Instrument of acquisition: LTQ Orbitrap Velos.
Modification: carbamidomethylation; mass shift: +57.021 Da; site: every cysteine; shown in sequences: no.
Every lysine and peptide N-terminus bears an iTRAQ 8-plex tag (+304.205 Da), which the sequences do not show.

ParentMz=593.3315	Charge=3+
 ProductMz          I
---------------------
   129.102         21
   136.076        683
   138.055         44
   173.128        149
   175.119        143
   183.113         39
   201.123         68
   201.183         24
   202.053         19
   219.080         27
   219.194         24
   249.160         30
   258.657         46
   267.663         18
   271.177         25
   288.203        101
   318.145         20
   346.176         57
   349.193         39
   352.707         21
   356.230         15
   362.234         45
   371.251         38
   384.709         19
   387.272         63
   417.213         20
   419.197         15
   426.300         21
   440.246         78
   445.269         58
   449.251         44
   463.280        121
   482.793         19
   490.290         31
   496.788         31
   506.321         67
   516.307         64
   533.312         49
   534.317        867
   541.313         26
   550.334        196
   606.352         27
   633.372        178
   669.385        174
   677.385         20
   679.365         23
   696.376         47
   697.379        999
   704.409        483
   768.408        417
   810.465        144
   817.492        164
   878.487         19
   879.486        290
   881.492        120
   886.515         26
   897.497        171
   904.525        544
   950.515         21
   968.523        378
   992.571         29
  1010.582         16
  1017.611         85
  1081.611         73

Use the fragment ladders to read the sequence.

The neutral mass of the precursor (m/z 593.3315, 3+) is 1776.973 Da.

From a start of water plus a proton (19.018), the y ions read from the C-terminal end:
y1 175.119: +156.101 = R
y2 288.203: +113.084 = L/I
y3 387.272: +99.069 = V
y4 550.334: +163.062 = Y
y6 768.408: +218.074 = maybe A + M(+15.99), or M + S; order not shown
y7 881.492: +113.084 = L/I
y8 968.523: +87.031 = S
Last y ion to whole peptide (MH+): 809.46 = a gap that this step does not resolve

The b series goes from the N-terminus, and its starting value is a proton (1.007):
b1 362.234: +361.227 = G with the terminal +304.21
b2 463.280: +101.046 = T
b3 534.317: +71.037 = A
b4 697.379: +163.062 = Y
b5 810.465: +113.086 = L/I
b6 897.497: +87.032 = S
b7 1010.582: +113.085 = L/I
b8 1081.611: +71.029 = A

Joining the ladders at b 1081.611 and y 550.334: 147.04 = M(+15.99)

The sequence assigned to this spectrum is GTAYISIAM(ox)YVIR, and its computed mass is 1776.975 Da. Caveat: nothing in these steps tells L from I.

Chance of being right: 0.99
Fragment annotation: 697.38 b(4) | 534.32 b(3) | 136.08 immonium Y | 904.53 y(8)-CH4SO | 704.41 y(6)-CH4SO | 768.41 y(6) | 968.52 y(8) | 879.49 b(6)-H2O | 550.33 y(4) | 633.37 y(5)-CH4SO | 669.39 a(4) | 897.50 b(6) | 817.49 y(7)-CH4SO | 173.13 int IS-CO | 810.47 b(5) | 175.12 y(1) | 463.28 b(2) | 881.49 y(7) | 288.20 y(2) | 1017.61 y(9)-CH4SO | 1081.61 b(8) | 201.12 int IS | 506.32 a(3) | 516.31 b(3)-H2O | 387.27 y(3) | 445.27 b(2)-H2O | 533.31 y(4)-NH3 | 362.23 b(1) | 183.11 int IS-H2O | 992.57 b(7)-H2O | 219.08 int AM(ox) | 541.31 y(9)++ | 271.18 y(2)-NH3 | 679.37 b(4)-H2O | 950.52 y(8)-H2O | 352.71 y(6)-CH4SO++ | 384.71 y(6)++ | 1010.58 b(7) | 419.20 int SIAM(ox)